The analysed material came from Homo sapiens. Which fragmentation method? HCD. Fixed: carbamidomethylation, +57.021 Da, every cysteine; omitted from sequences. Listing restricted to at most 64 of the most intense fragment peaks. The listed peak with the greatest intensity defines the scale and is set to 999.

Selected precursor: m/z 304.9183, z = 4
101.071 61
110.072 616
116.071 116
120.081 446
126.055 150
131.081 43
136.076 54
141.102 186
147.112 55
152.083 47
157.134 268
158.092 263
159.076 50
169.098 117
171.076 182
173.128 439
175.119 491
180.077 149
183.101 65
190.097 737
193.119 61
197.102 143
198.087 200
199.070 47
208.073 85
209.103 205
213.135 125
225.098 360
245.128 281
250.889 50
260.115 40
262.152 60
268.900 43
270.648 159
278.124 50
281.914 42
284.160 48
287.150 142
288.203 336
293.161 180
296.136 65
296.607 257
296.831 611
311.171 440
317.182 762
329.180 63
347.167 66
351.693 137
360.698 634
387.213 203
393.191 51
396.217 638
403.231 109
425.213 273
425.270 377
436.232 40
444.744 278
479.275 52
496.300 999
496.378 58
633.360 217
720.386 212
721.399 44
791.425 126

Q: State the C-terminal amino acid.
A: It is arginine (R).

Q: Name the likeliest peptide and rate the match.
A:
* QSLPASHAHLR (confidence 99%)

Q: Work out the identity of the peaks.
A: 101.071 is a1; 110.072 is imm(H); 131.081 is internal-AS-CO; 141.102 is internal-PA-CO; 158.092 is y1-NH3; 159.076 is internal-AS; 169.098 is internal-PA; 175.119 is y1; 197.102 is internal-SH-CO; 198.087 is b2-H2O; 199.070 is b2-NH3; 209.103 is internal-HA; 213.135 is y3++; 225.098 is internal-SH; 278.124 is internal-ASH-H2O; 288.203 is y2; 296.136 is internal-ASH; 296.831 is y8+++; 311.171 is b3-H2O; 317.182 is y5++; 329.180 is b3; 351.693 is y6-H2O++; 360.698 is y6++; 387.213 is y7-H2O++; 393.191 is internal-PASH; 396.217 is y7++; 436.232 is y8-NH3++; 444.744 is y8++; 479.275 is y4-NH3; 496.300 is y4; 633.360 is y5; 720.386 is y6; 791.425 is y7

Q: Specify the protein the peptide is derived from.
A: Alpha-2-macroglobulin (A2M, P01023), residues 576 to 586.

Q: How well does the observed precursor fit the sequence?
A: Taking 304.9191 as the calculated m/z, the error equals -2.6 ppm.

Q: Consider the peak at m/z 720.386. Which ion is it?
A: The annotation at m/z 720.386 is y6, which stands for the last 6 residues (SHAHLR), charge 1+.

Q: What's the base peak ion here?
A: Peak m/z 496.300 -> y4: the last 4 residues (AHLR), charge 1+.